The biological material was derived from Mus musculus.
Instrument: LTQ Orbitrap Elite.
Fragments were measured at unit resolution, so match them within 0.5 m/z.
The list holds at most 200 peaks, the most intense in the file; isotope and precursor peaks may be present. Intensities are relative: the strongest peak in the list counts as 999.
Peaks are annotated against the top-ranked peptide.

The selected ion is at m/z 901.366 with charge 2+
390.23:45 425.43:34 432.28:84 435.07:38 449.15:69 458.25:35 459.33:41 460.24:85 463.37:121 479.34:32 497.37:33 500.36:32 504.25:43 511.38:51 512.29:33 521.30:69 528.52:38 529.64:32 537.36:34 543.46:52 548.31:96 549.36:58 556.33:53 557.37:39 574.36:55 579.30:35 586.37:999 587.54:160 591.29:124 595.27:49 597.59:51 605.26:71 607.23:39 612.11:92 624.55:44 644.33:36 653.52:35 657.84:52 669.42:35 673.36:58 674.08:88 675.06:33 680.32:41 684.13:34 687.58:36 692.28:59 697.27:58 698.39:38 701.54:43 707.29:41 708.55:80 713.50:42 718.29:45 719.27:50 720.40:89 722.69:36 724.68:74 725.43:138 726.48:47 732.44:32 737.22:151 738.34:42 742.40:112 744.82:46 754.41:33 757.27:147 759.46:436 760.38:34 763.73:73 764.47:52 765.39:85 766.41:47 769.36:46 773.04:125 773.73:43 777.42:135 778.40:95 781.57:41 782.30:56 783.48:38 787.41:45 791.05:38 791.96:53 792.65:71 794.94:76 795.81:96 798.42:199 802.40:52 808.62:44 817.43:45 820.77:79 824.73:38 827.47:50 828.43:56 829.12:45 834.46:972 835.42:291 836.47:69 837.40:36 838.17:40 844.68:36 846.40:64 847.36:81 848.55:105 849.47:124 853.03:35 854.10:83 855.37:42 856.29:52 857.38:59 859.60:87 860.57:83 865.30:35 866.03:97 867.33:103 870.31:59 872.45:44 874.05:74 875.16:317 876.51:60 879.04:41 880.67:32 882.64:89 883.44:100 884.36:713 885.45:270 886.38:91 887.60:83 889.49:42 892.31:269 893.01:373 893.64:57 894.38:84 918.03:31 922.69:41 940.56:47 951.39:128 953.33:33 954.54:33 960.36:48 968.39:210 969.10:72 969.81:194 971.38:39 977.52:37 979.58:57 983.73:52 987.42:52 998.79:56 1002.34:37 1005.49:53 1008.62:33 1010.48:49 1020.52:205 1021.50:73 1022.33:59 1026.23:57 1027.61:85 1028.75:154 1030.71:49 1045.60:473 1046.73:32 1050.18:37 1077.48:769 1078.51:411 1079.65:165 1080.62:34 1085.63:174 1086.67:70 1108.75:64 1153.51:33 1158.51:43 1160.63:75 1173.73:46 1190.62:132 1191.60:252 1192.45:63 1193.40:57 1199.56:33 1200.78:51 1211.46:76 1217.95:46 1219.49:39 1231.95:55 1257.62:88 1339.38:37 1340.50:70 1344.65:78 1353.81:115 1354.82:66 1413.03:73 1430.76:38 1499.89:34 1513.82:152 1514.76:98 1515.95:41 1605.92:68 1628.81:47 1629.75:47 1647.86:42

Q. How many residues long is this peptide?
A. It contains 14 residues.

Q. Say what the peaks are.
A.
mz,ion
463.37,y3+
591.29,y4+
720.40,y5+
777.42,y6+
834.46,y7+
1020.52,y8+
1077.48,y9+
1190.62,y10+
1353.81,y11+
1513.82,y12+
449.15,b3+
612.11,b4+
725.43,b5+
782.30,b6+
968.39,b7+
1211.46,b10+
759.46,y6-H2O+
432.28,b3-NH3+
595.27,b4-NH3+
707.29,b5-H2O+
765.39,b6-NH3+
951.39,b7-NH3+
754.41,a6+
892.31,parent-H2O++
726.48,b5+ 13C
766.41,b6-NH3+ 13C
835.42,y7+ 13C
1021.50,y8+ 13C
1078.51,y9+ 13C
1354.82,y11+ 13C
1514.76,y12+ 13C

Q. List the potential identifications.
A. C(+57.02)QC(+57.02)YLGWGGEQC(+57.02)QR (high)

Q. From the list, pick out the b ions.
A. b3, b4, b5, b6, b7 and b10.

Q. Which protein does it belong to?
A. Hyaluronidase-2 (Hyal2, O35632), residues 427 to 440.